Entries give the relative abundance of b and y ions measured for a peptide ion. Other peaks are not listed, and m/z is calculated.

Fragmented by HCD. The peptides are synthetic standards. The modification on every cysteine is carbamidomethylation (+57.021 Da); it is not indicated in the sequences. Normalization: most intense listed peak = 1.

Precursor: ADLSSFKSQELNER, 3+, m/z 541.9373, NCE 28
175.119/0.03 "y1"
187.071/0.14 "b2"
266.148/0.01 "y4²⁺"
300.155/0.06 "b3"
304.162/0.02 "y2"
387.187/0.03 "b4"
418.204/0.07 "y3"
502.262/0.12 "y8²⁺"
531.289/0.07 "y4"
575.796/0.12 "y9²⁺"
619.312/0.44 "y10²⁺"
621.288/0.01 "b6"
660.331/0.07 "y5"
662.828/1.00 "y11²⁺"
719.370/0.38 "y12²⁺"
776.884/0.14 "y13²⁺"
788.390/0.05 "y6"
875.422/0.20 "y7"
1003.517/0.04 "y8"
1093.516/0.01 "b10"
1150.585/0.01 "y9"

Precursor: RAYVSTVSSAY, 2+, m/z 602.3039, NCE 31
182.081/1.00 "y1"
228.146/0.01 "b2"
253.118/0.51 "y2"
289.158/0.01 "b5²⁺"
339.682/0.05 "b6²⁺"
340.150/0.06 "y3"
389.216/0.24 "b7²⁺"
391.209/0.06 "b3"
427.182/0.05 "y4"
432.732/0.15 "b8²⁺"
476.248/0.01 "b9²⁺"
490.277/0.19 "b4"
511.767/0.02 "b10²⁺"
526.251/0.01 "y5"
577.309/0.15 "b5"
678.357/0.96 "b6"
777.425/0.50 "b7"
864.457/0.26 "b8"
951.489/0.37 "b9"
1022.527/0.40 "b10"

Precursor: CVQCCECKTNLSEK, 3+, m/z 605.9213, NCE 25
147.113/0.03 "y1"
260.106/0.23 "b2"
276.155/0.02 "y2"
346.185/0.01 "y6²⁺"
363.187/0.03 "y3"
388.165/0.06 "b3"
410.232/0.02 "y7²⁺"
476.271/0.01 "y4"
490.247/0.06 "y8²⁺"
548.196/0.01 "b4"
554.769/0.02 "y9²⁺"
590.314/0.02 "y5"
613.725/0.01 "b9²⁺"
634.784/0.09 "y10²⁺"
670.746/0.01 "b10²⁺"
691.362/0.05 "y6"
708.226/0.01 "b5"
714.799/0.38 "y11²⁺"
727.288/0.01 "b11²⁺"
770.804/0.30 "b12²⁺"
778.829/1.00 "y12²⁺"
819.457/0.02 "y7"
828.363/0.11 "y13²⁺"
837.269/0.02 "b6"
979.488/0.01 "y8"
997.299/0.01 "b7"
1108.530/0.01 "y9"
1268.561/0.01 "y10"

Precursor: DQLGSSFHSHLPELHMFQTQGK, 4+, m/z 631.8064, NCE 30
147.113/0.07 "y1"
204.134/0.13 "y2"
244.093/1.00 "b2"
332.193/0.02 "y3"
357.177/0.03 "b3"
433.241/0.05 "y4"
488.737/0.19 "y8²⁺"
545.279/0.18 "y9²⁺"
561.299/0.03 "y5"
597.298/0.14 "y15³⁺"
646.321/0.03 "y16³⁺"
658.327/0.29 "y11²⁺"
675.332/0.07 "y17³⁺"
704.342/0.12 "y18³⁺"
708.367/0.27 "y6"
714.869/0.11 "y12²⁺"
723.350/0.66 "y19³⁺"
761.044/0.52 "y20³⁺"
783.398/0.02 "y13²⁺"
826.914/0.09 "y14²⁺"
839.408/0.27 "y7"
895.444/0.09 "y15²⁺"
976.467/0.17 "y8"
1046.489/0.08 "b18²⁺"
1306.617/0.02 "b12"
1315.646/0.08 "y11"

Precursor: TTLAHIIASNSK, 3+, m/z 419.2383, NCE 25
147.113/0.05 "y1"
203.103/0.25 "b2"
218.114/0.01 "y4²⁺"
234.145/0.04 "y2"
262.645/0.01 "b5²⁺"
310.174/0.02 "y6²⁺"
316.187/0.01 "b3"
319.187/0.02 "b6²⁺"
348.188/0.03 "y3"
366.716/0.01 "y7²⁺"
375.729/0.01 "b7²⁺"
387.224/0.01 "b4"
435.220/0.06 "y4"
435.246/0.57 "y8²⁺"
454.764/0.01 "b9²⁺"
470.764/0.40 "y9²⁺"
506.257/0.36 "y5"
524.283/0.07 "b5"
527.306/1.00 "y10²⁺"
577.830/0.61 "y11²⁺"
619.341/0.47 "y6"
637.367/0.03 "b6"
732.425/0.24 "y7"
750.451/0.01 "b7"
821.488/0.01 "b8"
869.484/0.05 "y8"
908.520/0.01 "b9"
940.521/0.03 "y9"